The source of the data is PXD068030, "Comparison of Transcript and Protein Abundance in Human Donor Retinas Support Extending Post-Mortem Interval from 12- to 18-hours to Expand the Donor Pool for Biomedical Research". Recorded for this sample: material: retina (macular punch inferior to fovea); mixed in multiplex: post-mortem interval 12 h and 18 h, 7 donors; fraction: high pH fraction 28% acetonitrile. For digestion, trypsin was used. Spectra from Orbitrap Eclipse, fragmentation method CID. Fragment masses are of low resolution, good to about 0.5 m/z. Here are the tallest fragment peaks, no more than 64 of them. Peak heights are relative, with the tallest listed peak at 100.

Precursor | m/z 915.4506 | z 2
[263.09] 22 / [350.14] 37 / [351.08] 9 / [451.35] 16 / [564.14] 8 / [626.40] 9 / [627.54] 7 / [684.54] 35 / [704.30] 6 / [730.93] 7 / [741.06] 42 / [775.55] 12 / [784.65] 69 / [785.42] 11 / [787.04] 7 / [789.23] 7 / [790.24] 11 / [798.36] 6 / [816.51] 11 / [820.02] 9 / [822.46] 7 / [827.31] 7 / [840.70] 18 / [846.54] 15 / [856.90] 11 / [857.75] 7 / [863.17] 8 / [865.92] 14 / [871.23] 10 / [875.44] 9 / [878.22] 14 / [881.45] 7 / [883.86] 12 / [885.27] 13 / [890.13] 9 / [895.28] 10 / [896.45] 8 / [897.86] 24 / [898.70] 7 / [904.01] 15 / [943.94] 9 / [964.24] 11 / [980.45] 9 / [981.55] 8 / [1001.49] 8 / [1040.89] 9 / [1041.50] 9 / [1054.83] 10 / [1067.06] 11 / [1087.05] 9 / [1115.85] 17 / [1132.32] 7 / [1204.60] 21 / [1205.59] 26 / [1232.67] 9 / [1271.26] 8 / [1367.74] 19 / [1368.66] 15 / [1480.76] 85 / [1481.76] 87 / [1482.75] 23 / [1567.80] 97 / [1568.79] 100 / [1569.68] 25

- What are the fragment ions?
  1568.79 (b11+i); 1567.80 (b11); 1481.76 (b10+i); 1480.76 (b10); 350.14 (y3); 263.09 (y2); 1204.60 (b8); 1367.74 (b9); 1368.66 (b9+i); 626.40 (y5); 351.08 (y3+i); 1041.50 (b7)

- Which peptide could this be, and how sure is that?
  (+304.21)-LGDSSNYYYISPF - 0.99

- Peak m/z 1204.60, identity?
  The peak at m/z 1204.60 is assigned to b8, which represents the first 8 residues (LGDSSNYY), charge 1+.